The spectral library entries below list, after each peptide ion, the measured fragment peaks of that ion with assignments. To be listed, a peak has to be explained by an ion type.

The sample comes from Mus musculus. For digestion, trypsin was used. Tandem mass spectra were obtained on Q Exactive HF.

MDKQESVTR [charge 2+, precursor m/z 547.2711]
175.119[37.8] <y1>, 375.233[11.4] <y3>, 424.233[24.6] <y7++>, 462.266[25.0] <y4>, 503.227[14.6] <b4>
591.309[72.0] <y5>, 702.339[14.9] <y6-NH3>, 719.367[100.0] <y6>, 847.460[13.5] <y7>, 962.483[18.2] <y8>
Estimated confidence: 99%